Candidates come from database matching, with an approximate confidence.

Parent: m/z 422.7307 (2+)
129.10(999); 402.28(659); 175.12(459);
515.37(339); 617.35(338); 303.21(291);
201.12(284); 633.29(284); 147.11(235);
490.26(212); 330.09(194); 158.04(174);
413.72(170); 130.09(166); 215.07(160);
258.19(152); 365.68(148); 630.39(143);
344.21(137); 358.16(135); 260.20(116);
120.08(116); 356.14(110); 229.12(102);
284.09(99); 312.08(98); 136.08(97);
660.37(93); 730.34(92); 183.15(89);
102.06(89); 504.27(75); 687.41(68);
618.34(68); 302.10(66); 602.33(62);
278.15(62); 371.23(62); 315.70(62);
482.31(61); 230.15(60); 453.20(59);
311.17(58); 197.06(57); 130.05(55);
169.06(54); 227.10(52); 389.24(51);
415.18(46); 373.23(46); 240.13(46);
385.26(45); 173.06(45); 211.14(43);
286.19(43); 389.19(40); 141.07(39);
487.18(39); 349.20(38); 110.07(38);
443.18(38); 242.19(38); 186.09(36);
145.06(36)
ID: [Formyl]-EGDIVKR (0.90)
PTMs: formylation on the N-terminus | Formula: C35H61N11O13 | Mass error: +2.1 ppm | Intensity explained: 47% | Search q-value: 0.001 | Source protein: ATP synthase F(1) complex subunit alpha, mitochondrial (ATP5F1A, P25705) | Observed mass: 843.447 Da | Residues whose order the peaks leave open: none
Labelled peaks: 175.12: y(1), 303.21: y(2), 402.28: y(3), 515.37: y(4), 258.19: y(4)++, 630.39: y(5), 315.70: y(5)++, 687.41: y(6), 344.21: y(6)++, 158.04: b(1), 215.07: b(2), 330.09: b(3), 443.18: b(4), 286.19: y(2)-NH3, 385.26: y(3)-NH3, 197.06: b(2)-H2O, 312.08: b(3)-H2O, 130.05: a(1), 302.10: a(3), 415.18: a(4), 413.72: precursor-H2O++, 145.06: int(GD-CO), 173.06: int(GD), 201.12: int(DI-CO), 229.12: int(DI), 102.06: E immonium

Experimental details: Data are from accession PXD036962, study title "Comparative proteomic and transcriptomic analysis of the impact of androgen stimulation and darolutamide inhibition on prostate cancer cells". Sample: Homo sapiens. Experimental condition: strain: VCaP; material: prostate cancer cell line. Cleaved with trypsin. Run on Q Exactive Plus, fragmented with HCD.